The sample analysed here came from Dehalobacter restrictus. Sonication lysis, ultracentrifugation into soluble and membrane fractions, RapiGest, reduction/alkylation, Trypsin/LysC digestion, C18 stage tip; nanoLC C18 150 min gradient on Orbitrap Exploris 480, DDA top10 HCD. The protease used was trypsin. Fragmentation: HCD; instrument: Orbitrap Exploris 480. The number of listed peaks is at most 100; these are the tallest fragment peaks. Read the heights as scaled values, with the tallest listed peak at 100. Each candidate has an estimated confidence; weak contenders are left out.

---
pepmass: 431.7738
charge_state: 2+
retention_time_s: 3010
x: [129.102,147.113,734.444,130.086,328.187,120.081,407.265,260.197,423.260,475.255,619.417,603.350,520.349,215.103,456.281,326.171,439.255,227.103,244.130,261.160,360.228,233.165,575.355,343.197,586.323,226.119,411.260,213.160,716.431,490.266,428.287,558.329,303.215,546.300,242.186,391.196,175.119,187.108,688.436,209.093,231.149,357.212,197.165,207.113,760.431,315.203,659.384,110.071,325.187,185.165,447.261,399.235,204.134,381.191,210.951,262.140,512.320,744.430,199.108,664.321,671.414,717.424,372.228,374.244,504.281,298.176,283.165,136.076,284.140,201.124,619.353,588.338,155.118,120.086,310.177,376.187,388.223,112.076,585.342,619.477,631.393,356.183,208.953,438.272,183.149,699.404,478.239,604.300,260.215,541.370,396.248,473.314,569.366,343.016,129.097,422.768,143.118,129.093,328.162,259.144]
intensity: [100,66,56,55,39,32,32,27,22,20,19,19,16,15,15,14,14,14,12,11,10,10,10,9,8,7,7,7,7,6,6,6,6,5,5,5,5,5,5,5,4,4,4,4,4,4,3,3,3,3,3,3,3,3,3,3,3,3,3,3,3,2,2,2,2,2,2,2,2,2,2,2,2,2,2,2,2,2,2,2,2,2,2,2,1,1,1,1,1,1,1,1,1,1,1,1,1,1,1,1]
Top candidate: KDVIFLK
Conf.: 0.99
Could also be: none
Calculated mass: 861.5324 Da
Precursor mass error: +0.8 ppm
Explained intensity: 82%
Bonds covered: 6 of 6
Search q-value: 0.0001
Observed mass: 861.533 Da
Order not shown by the fragments: none
Labelled peaks:
y1: 147.113
y2: 260.197
y3: 407.265
y4: 520.349
y5: 619.417
y6: 734.444
b2: 244.130
b3: 343.197
b4: 456.281
b5: 603.350
b6: 716.431
y1-H2O: 129.102
y1-NH3: 130.086
y2-H2O: 242.186
y6-NH3: 717.424
b2-H2O: 226.119
b2-NH3: 227.103
b3-H2O: 325.187
b3-NH3: 326.171
b4-H2O: 438.272
b4-NH3: 439.255
b5-H2O: 585.342
b5-NH3: 586.323
b6-NH3: 699.404
a3: 315.203
a4: 428.287
a5: 575.355
a6: 688.436
p-H2O 2+: 422.768
p-NH3 2+: 423.260
int VI-CO: 185.165
int DV-CO: 187.108
int VI: 213.160
int DV: 215.103
int IF-CO: 233.165
int IF: 261.160
int DVI: 328.187
int VIF: 360.228
int IFL: 374.244
int VIFL: 473.314
int DVIF: 475.255
Imm-F: 120.081